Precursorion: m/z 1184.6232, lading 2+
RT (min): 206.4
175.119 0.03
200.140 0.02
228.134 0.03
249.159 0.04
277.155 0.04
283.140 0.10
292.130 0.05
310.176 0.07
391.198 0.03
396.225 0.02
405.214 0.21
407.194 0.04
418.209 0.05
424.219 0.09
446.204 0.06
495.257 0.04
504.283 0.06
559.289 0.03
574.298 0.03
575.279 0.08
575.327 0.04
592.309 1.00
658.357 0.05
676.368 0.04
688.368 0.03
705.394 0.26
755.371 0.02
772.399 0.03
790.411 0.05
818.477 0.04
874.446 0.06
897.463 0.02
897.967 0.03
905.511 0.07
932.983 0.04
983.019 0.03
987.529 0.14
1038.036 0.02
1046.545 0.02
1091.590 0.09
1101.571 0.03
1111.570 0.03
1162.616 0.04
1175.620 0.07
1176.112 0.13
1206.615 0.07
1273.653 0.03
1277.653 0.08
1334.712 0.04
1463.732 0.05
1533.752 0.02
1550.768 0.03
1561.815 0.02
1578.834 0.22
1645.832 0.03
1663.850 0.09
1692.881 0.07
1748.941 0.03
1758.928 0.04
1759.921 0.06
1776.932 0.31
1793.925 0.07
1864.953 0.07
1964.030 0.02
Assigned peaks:
  310.176 y2 +YK
  424.219 y3 +N
  495.257 y4 +A
  592.309 y5 +P
  705.394 y6 +L
  818.477 y7 +I
  905.511 y8 +S
  1091.590 y9 +W
  1206.615 y10 +D
  1334.712 y11 +K
  1578.834 y13 +PF
  1692.881 y14 +N
  1793.925 y15 +T
  897.463 y15^2
  1864.953 y16 +A
  932.983 y16^2
  1964.030 y17 +V
  1046.545 y18^2 +Q
  277.155 b2 +LY
  405.214 b3 +Q
  504.283 b4 +V
  676.368 b6 +AT
  790.411 b7 +N
  1162.616 b10 +PFK
  1277.653 b11 +D
  1463.732 b12 +W
  1550.768 b13 +S
  1663.850 b14 +I
  1776.932 b15 +L
  1111.570 b19^2
  407.194 y3-NH3
  575.279 y5-NH3
  688.368 y6-NH3
  1561.815 y13-NH3
  1038.036 y18-NH3^2
  658.357 b6-H2O
  772.399 b7-H2O
  1533.752 b13-NH3
  1645.832 b14-H2O
  1758.928 b15-H2O
  1759.921 b15-NH3
  249.159 a2
  1748.941 a15
  1175.620 p-H2O^2
  1176.112 p-NH3^2
  200.140 internal QV-CO
  228.134 internal QV
  283.140 internal PAN
  292.130 internal YQ
  391.198 internal YQV
  396.225 internal LPAN
  446.204 internal PANY
  897.967 y15^2 13C
Likeliest peptide: LYQVATNPFKDWSILPANYK
Chance of being right: 99%
Lower-ranked matches: none in contention
PTMs: none | Chemical formula: C113H166N26O30 | Theoretical neutral mass: 2367.2263 Da | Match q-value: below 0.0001 | Protein's organism: Drosophila melanogaster

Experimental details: Sample from Drosophila melanogaster. Experimental condition: strain: S2R+; material: cells; genotype: control knockdown (lacZ dsRNA). Proteins were subjected to digestion with trypsin. Instrument = Q Exactive Plus; fragmentation = HCD.